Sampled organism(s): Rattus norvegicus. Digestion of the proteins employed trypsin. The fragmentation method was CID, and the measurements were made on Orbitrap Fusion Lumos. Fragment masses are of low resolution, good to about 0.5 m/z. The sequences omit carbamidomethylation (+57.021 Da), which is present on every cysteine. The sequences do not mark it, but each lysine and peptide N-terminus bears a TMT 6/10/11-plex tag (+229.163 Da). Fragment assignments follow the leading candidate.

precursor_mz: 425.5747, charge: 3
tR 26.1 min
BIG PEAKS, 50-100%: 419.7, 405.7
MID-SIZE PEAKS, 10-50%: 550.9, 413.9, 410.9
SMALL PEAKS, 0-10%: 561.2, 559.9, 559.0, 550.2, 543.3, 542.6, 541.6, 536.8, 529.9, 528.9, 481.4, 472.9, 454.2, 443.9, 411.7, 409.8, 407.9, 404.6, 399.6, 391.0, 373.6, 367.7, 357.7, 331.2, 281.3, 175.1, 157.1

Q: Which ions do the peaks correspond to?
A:
| m/z | ion |
|---|---|
| 175.1 | y(1)+ |
| 357.7 | b(4)++ |
| 419.7 | precursor-H2O+++ |
| 472.9 | b(6)++ |
| 550.9 | b(7)++ |

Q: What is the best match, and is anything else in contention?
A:
- ARQETERR | 0.99

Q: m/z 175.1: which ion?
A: The ion y(1)+ gives the peak at m/z 175.1; it corresponds to the last residue (R), charge 1+.

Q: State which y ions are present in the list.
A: y1.